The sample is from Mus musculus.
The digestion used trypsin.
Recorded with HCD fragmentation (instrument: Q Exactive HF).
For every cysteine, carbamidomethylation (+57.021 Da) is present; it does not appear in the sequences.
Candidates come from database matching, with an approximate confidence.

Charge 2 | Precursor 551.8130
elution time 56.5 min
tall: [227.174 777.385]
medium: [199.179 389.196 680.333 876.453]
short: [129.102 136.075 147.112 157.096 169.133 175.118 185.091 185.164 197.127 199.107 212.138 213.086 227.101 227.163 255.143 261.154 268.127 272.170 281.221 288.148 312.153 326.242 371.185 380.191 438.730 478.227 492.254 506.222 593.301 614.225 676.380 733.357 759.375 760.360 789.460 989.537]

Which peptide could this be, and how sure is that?
ILVPSTGYPR (99%)

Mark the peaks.
175.12 y1, 272.17 y2, 492.25 y4, 593.30 y5, 680.33 y6, 777.39 y7, 389.20 y7(2+), 876.45 y8, 438.73 y8(2+), 989.54 y9, 227.17 b2, 326.24 b3, 255.14 y2-17, 288.15 y5-18(2+), 759.38 y7-18, 760.36 y7-17, 380.19 y7-18(2+), 199.18 a2, 157.10 int. PS-28, 169.13 int. VP-28, 185.09 int. PS, 197.13 int. VP, 506.22 int. PSTGY, 136.08 Imm-Y

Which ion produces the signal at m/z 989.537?
m/z 989.537 is labelled y9, which refers to the last 9 residues (LVPSTGYPR), charge 1+.

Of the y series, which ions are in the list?
y1, y2, y4, y5, y6, y7, y8 and y9.